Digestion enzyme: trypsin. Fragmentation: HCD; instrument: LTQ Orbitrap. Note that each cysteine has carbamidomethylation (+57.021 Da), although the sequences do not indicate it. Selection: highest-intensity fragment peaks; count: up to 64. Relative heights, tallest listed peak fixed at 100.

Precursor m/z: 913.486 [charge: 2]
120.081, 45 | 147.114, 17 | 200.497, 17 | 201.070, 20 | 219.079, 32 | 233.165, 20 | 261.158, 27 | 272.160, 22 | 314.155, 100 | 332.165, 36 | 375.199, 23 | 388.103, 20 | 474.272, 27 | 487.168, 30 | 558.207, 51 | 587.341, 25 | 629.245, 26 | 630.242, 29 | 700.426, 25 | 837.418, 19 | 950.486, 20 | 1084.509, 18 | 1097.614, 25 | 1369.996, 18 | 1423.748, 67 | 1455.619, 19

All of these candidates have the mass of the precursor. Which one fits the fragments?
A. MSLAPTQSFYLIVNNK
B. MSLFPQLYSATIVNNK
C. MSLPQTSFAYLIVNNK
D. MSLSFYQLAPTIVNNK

A

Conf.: 0.99
Peak assignments: y1+ = 147.11, y2+ = 261.16, y3+ = 375.20, y4+ = 474.27, y5+ = 587.34, y6+ = 700.43, y9+ = 1097.61, y12+ = 1423.75, b2+ = 219.08, b3+ = 332.17, b2-H2O+ = 201.07, b3-H2O+ = 314.16, SLA internal = 272.16, imm. F = 120.08